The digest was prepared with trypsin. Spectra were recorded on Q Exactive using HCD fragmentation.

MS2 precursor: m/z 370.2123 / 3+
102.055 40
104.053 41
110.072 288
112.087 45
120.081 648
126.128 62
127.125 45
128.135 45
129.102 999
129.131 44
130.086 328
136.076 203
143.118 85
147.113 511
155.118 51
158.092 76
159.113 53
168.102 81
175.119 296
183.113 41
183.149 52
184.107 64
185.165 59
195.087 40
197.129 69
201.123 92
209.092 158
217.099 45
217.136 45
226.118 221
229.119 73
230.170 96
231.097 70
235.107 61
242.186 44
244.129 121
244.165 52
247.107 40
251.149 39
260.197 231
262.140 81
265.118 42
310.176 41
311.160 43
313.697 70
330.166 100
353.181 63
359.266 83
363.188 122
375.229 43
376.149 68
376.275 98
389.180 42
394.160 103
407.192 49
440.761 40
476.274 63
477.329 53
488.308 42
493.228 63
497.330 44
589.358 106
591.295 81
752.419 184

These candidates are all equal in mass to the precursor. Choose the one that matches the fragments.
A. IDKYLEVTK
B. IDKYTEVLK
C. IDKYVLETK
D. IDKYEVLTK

Select B (IDKYTEVLK). The number of matched b and y ions is 6 for A, 8 for B, 6 for C and 5 for D.

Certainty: 99%
Annotation: imm(E) (102.055) | y1-H2O (129.102) | y1-NH3 (130.086) | imm(Y) (136.076) | y1 (147.113) | a2 (201.123) | b2 (229.119) | y2-H2O (242.186) | y2 (260.197) | int(TEV) (330.166) | y3 (359.266) | int(YTE-H2O) (376.149) | int(YTE) (394.160) | int(DKY) (407.192) | y7(2+) (440.761) | y4 (488.308) | int(YTEV) (493.228) | y5 (589.358) | y6 (752.419)